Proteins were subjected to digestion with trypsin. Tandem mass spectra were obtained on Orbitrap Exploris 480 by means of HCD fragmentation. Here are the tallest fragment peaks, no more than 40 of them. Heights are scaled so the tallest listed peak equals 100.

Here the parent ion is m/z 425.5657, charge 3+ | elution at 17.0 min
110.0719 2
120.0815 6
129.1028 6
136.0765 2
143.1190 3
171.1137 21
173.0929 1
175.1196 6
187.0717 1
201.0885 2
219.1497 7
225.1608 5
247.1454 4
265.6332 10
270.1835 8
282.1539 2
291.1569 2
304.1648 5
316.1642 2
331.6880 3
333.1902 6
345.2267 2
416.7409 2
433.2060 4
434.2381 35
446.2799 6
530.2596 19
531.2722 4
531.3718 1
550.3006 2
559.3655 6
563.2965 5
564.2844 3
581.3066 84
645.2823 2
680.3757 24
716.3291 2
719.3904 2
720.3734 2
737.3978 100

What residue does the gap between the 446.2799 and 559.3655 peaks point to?
Gap 113.0856: leucine or isoleucine (L/I), residue mass 113.0841.

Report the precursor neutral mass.
Neutral mass = 3 × (m/z − 1.00728) = 1273.675 Da.

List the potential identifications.
KAFVLADPEER
Assignment confidence: 99%
Other candidates: none

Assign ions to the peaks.
175.1196 [y1]; 304.1648 [y2]; 433.2060 [y3]; 530.2596 [y4]; 265.6332 [y4++]; 645.2823 [y5]; 716.3291 [y6]; 446.2799 [b4]; 559.3655 [b5]; 531.3718 [a5]; 120.0815 [immonium F]
Likely co-fragmented peptide: IGVFTSAR (2+, m/z 425.74): 171.1137 [b2]; 270.1835 [b3]; 333.1902 [y3]; 434.2381 [y4]; 581.3066 [y5]; 680.3757 [y6]; 737.3978 [y7]